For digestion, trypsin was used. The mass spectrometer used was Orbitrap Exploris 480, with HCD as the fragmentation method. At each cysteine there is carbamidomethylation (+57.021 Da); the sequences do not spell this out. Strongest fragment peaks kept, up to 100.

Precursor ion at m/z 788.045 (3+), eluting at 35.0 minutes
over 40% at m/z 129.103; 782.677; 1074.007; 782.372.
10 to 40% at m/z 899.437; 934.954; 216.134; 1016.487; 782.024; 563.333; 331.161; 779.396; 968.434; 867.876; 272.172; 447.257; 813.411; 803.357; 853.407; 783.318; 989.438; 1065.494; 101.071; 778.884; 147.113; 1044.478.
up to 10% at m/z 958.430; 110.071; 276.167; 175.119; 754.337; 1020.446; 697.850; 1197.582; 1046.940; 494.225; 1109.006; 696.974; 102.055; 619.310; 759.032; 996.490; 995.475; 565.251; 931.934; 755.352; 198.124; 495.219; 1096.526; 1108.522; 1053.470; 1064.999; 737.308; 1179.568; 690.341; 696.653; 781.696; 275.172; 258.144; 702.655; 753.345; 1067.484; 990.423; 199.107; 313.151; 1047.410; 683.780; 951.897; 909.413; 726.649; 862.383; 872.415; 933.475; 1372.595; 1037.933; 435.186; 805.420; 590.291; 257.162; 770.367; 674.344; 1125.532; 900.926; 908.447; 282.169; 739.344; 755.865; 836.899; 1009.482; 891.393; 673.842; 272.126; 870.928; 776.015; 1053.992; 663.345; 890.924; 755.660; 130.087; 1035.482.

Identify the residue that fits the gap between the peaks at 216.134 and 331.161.
The interval measures 115.027 and matches aspartate (D), residue mass 115.027.

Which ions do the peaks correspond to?
imm Q 101.071
y1-18 129.103
y1-17 130.087
y1 147.113
b2-18 198.124
b2-17 199.107
b2 216.134
y2-18 257.162
y2-17 258.144
y2 275.172
b3-18 313.151
b3 331.161
y4 447.257
b4 494.225
y11-18(2+) 590.291
y6 619.310
y12(2+) 663.345
y7 690.341
b13(2+) 697.850
b7 737.308
y21(3+) 759.032
p-17(3+) 782.372
y15(2+) 813.411
b15(2+) 836.899
y8 853.407
y16(2+) 870.928
b16(2+) 872.415
y17-17(2+) 890.924
b9-18 891.393
y17(2+) 899.437
b17(2+) 900.926
y18(2+) 934.954
b18(2+) 958.430
y9 968.434
y19(2+) 1016.487
b20-18(2+) 1035.482
b20(2+) 1044.478
y20-18(2+) 1064.999
y20-17(2+) 1065.494
y20(2+) 1074.007
y10 1096.526
b21(2+) 1108.522
y11-18 1179.568
y11 1197.582

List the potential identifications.
SKDYAGDTAQKTKDYAGDTAQK
Estimated probability: 99%